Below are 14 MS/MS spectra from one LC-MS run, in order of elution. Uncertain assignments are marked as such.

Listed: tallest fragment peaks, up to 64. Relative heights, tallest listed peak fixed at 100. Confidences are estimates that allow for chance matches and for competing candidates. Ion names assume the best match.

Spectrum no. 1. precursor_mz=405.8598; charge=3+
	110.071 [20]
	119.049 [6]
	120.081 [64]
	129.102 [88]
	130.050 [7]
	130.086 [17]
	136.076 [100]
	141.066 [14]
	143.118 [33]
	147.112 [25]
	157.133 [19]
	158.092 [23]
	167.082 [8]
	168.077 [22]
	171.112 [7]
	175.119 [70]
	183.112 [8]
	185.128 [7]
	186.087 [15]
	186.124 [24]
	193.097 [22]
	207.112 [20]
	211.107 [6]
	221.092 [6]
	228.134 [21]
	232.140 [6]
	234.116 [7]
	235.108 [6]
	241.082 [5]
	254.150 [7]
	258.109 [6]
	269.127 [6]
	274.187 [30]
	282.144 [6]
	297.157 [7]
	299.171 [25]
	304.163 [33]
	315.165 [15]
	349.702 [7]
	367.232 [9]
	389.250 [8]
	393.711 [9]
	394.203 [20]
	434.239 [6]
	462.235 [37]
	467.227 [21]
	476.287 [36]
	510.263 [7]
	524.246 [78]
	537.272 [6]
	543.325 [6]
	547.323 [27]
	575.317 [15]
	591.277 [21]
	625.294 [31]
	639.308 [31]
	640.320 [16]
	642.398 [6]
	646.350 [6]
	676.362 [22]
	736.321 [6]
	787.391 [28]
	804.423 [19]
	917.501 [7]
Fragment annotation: none made
ID: none found
Some peaks fit a peptide that may have been co-isolated: LNALQEASGGKK, charge 3, m/z 405.89; its peaks: y1 147.112, b2 228.134, b3 299.171, y4 389.250, y6 547.323, y7 676.362, y8 804.423, y9 917.501

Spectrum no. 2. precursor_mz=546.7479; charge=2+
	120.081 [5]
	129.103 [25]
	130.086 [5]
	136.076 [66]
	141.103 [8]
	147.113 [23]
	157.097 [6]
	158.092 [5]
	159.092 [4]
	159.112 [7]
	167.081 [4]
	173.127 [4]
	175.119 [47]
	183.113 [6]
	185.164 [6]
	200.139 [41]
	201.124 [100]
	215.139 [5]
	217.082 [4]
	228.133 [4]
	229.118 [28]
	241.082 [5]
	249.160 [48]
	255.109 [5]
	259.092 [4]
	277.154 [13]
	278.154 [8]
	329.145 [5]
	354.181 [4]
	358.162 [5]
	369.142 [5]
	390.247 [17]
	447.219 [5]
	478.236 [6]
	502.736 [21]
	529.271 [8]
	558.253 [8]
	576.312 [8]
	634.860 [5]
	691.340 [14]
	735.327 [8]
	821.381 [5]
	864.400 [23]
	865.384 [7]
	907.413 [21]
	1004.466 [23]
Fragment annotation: [(147.113, "y1"), (278.154, "y2"), (478.236, "y4"), (735.327, "y6"), (229.118, "b2"), (358.162, "b3"), (129.103, "y1-H2O"), (130.086, "y1-NH3"), (201.124, "a2"), (329.145, "internal EQA")]
ID: DLEEQAEMK 80%; anything else 20%

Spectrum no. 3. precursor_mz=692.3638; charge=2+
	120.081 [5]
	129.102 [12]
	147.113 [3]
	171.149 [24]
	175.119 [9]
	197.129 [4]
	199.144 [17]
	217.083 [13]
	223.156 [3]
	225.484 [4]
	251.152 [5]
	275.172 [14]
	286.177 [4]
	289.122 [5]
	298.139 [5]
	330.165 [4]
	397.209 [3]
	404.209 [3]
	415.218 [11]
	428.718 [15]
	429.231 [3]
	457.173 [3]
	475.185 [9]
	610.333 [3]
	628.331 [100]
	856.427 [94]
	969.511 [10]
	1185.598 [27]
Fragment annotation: [(175.119, "y1"), (856.427, "y7"), (428.718, "y7²⁺"), (969.511, "y8"), (1185.598, "y10"), (199.144, "b2"), (286.177, "b3"), (415.218, "b4"), (397.209, "b4-H2O"), (171.149, "a2"), (217.083, "internal SE"), (330.165, "internal SEI"), (429.231, "internal VSEI")]
ID: VVSEIPNQENVR 90%
Modified residues: none; Chemical formula: C58H98N18O21; Calculated mass: 1382.7154 Da; Matched intensity: 57%; Cleavages seen: 5 of 11

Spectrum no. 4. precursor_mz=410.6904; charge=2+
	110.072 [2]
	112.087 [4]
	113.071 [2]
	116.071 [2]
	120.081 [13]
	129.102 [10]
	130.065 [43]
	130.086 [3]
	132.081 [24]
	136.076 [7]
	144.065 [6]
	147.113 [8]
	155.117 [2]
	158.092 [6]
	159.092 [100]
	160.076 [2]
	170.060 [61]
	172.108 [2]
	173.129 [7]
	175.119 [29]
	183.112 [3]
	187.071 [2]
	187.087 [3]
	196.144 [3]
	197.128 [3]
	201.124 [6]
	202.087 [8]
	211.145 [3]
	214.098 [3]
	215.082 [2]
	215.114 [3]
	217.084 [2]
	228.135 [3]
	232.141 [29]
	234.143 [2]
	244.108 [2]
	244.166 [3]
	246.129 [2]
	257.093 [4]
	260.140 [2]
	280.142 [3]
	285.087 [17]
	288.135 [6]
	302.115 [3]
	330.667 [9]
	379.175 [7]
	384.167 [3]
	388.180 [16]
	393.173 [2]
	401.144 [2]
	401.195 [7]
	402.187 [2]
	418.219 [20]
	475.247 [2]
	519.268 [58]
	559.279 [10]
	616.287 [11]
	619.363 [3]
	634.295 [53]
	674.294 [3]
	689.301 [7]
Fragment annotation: none made
ID: none found

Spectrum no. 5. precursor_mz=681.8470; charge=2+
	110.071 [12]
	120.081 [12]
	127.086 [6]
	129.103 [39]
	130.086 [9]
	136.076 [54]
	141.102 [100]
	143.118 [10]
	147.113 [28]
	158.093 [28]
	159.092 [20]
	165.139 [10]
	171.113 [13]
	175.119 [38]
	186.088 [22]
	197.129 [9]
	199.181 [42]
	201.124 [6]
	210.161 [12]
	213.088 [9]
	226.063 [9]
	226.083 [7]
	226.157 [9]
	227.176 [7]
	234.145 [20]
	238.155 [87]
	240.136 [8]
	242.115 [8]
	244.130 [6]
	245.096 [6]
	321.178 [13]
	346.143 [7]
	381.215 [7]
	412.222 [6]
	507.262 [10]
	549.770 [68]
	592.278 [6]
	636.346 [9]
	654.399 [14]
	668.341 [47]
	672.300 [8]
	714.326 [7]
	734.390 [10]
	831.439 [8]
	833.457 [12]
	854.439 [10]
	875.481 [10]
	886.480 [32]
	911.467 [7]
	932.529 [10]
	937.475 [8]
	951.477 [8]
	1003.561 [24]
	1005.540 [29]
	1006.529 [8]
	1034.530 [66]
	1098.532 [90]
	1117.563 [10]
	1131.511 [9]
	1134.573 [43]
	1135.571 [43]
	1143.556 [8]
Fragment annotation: none made
ID: none found

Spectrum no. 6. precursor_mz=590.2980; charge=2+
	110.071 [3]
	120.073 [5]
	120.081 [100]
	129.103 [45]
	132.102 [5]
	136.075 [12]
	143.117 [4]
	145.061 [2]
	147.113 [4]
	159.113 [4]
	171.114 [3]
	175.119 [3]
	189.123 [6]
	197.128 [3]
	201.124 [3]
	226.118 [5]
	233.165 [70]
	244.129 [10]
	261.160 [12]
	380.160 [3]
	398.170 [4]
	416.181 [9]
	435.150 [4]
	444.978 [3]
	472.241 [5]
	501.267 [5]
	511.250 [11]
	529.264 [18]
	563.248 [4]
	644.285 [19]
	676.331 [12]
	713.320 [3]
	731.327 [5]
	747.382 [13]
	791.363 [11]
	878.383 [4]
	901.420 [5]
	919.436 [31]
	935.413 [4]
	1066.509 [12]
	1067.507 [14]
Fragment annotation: [(132.102, "y1"), (189.123, "y2"), (747.382, "y7"), (919.436, "y9"), (1066.509, "y10"), (261.160, "b2"), (676.331, "b6"), (171.114, "y2-H2O"), (901.420, "y9-H2O"), (233.165, "a2"), (145.061, "internal SG"), (244.129, "internal DK"), (416.181, "internal GDDK"), (435.150, "internal FGDD"), (472.241, "internal DDKL"), (120.081, "Imm-F"), (1067.507, "y10 iso1")]
ID: IFGDDKLDSGL 90%
Modified residues: none; Chemical formula: C52H82N12O19; Calculated mass: 1178.5819 Da; Matched intensity: 63%; Cleavages seen: 6 of 10

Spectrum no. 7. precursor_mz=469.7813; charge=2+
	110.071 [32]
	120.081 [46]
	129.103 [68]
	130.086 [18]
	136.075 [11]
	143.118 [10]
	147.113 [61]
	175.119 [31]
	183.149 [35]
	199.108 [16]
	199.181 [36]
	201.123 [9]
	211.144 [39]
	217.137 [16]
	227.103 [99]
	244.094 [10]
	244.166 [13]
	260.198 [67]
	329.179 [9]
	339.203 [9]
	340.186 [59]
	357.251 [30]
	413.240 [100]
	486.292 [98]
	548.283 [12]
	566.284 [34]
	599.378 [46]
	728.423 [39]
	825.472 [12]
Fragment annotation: [(147.113, "y1"), (260.198, "y2"), (486.292, "y4"), (599.378, "y5"), (728.423, "y6"), (825.472, "y7"), (413.240, "y7²⁺"), (211.144, "b2"), (340.186, "b3"), (129.103, "y1-H2O"), (130.086, "y1-NH3"), (183.149, "a2"), (199.108, "internal PE-CO"), (227.103, "internal PE"), (566.284, "internal PELPE")]
ID: LPELPELK 95%
Modified residues: none; Chemical formula: C44H75N9O13; Calculated mass: 937.5484 Da; Matched intensity: 74%; Cleavages seen: 6 of 7

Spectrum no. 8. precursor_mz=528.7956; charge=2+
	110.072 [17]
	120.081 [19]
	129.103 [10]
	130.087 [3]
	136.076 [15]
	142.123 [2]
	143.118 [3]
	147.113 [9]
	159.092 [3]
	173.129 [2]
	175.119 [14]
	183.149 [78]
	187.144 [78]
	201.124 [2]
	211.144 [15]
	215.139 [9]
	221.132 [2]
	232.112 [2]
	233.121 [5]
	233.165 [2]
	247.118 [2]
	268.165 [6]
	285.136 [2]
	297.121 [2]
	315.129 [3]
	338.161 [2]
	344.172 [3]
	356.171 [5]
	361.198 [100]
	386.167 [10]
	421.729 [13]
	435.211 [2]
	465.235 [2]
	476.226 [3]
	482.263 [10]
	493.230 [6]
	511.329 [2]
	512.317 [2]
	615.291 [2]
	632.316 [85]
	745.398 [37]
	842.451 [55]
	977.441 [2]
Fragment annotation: none made
ID: unknown

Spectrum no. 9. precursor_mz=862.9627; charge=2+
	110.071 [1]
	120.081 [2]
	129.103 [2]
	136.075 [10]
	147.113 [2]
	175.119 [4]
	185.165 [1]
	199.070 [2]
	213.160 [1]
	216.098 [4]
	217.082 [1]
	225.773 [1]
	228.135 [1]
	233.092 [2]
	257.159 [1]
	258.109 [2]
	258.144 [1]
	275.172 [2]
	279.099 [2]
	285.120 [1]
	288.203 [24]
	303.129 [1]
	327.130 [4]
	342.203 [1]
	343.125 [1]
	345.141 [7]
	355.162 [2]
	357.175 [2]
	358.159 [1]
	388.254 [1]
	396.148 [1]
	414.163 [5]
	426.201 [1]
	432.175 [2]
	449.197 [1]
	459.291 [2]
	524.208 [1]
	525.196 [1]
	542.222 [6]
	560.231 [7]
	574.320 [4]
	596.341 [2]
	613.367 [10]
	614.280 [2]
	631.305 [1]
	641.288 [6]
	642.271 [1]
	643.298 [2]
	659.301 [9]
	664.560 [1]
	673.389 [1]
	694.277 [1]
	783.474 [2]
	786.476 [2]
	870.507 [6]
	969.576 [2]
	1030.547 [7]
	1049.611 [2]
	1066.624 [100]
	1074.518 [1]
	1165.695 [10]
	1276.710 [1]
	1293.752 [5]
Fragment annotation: none made
ID: no reliable match
Some peaks fit a peptide that may have been co-isolated: YDDSNVDELVDAIQK, charge 2, m/z 862.40; its peaks: y1 147.113, y2 275.172, b2 279.099, y3 388.254, y4 459.291, y5 574.320, y6 673.389, y7 786.476, y9 1030.547

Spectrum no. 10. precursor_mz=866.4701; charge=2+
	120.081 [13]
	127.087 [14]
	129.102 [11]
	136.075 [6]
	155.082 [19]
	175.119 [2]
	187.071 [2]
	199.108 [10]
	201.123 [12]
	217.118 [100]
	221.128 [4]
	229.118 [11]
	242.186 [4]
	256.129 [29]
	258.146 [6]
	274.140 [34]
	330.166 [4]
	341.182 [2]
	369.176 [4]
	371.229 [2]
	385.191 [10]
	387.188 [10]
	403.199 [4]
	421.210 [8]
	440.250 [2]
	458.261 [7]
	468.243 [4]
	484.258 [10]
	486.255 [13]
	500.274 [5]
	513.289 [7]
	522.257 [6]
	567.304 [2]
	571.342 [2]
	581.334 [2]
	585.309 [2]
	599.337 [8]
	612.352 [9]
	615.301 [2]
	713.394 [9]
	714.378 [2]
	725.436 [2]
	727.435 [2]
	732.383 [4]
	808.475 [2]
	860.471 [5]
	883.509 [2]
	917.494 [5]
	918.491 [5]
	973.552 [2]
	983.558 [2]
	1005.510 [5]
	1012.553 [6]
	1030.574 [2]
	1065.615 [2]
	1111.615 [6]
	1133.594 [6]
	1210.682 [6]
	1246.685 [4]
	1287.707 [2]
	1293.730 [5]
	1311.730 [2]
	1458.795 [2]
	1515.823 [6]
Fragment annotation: [(1133.594, "y10"), (567.304, "y10²⁺"), (1246.685, "y11"), (258.146, "b3"), (371.229, "b4"), (486.255, "b5"), (599.337, "b6"), (713.394, "b7"), (129.102, "y1-H2O"), (468.243, "b5-H2O"), (581.334, "b6-H2O"), (458.261, "a5"), (571.342, "a6"), (120.081, "Imm-F")]
ID: SGLLDINVQIFAEQGK 65%; anything else 35%

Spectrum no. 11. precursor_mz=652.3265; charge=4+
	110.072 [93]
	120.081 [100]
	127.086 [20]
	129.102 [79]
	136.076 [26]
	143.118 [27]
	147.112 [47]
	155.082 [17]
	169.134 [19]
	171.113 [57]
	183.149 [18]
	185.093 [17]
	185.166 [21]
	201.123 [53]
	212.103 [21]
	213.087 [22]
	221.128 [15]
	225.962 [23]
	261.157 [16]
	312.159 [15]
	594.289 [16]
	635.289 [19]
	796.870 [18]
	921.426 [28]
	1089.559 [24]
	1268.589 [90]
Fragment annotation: [(147.112, "y1"), (261.157, "y2"), (594.289, "y5"), (1268.589, "y11"), (921.426, "y16²⁺"), (171.113, "b2"), (129.102, "y1-H2O"), (143.118, "a2"), (127.086, "internal GP-CO"), (155.082, "internal GP"), (185.093, "internal PD-CO"), (212.103, "internal GGP"), (213.087, "internal PD"), (312.159, "internal PVD"), (110.072, "Imm-H"), (120.081, "Imm-F"), (136.076, "Imm-Y")]
ID: LGGPVDILHLDAHPDIYDAFEGNK 90%
Modified residues: none; Chemical formula: C118H176N30O37; Calculated mass: 2605.2813 Da; Matched intensity: 77%; Cleavages seen: 6 of 23

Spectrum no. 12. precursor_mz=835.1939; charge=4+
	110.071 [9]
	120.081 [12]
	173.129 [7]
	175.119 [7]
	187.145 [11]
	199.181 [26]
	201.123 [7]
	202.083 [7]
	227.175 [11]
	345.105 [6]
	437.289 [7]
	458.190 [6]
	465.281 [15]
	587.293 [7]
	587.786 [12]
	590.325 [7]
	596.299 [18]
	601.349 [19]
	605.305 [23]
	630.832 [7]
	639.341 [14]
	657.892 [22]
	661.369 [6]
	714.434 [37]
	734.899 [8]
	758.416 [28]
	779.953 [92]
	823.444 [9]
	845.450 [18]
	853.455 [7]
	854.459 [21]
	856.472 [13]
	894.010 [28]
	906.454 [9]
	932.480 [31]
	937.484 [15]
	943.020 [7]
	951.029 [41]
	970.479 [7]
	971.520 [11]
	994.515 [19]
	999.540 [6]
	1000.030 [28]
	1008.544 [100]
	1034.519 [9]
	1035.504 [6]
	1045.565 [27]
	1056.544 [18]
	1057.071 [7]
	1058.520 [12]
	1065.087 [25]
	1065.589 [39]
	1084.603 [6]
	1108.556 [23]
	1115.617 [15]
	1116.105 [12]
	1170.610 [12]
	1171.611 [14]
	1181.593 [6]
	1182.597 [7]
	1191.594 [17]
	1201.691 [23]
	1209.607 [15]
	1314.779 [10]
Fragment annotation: none made
ID: unknown

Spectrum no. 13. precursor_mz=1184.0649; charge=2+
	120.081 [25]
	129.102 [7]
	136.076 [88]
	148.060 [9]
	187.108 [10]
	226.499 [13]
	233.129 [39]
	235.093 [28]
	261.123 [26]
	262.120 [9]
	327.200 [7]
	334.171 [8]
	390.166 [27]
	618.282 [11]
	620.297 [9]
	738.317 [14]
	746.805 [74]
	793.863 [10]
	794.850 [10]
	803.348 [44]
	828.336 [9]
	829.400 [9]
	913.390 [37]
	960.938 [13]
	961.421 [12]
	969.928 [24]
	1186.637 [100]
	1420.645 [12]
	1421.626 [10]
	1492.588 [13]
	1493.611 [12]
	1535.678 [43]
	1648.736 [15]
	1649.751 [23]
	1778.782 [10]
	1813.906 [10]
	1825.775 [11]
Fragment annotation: none made
ID: unknown

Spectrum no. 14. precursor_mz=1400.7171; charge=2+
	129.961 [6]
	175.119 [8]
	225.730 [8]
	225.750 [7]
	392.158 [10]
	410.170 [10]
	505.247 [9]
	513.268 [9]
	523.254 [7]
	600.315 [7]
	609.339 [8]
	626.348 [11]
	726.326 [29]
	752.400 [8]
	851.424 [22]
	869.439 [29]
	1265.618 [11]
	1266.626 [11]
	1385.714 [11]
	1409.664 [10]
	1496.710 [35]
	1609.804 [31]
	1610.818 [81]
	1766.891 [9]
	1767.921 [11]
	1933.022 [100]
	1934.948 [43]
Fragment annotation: none made
ID: not identified

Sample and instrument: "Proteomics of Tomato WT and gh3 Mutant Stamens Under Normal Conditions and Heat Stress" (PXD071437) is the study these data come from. Sample from Solanum lycopersicum. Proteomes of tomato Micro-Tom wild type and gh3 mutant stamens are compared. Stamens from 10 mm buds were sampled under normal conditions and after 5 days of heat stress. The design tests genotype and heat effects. Conditions of this sample: strain: Micro-Tom; material: stamens from 10 mm floral buds. Proteolytic enzyme: trypsin. Data acquired on Q Exactive.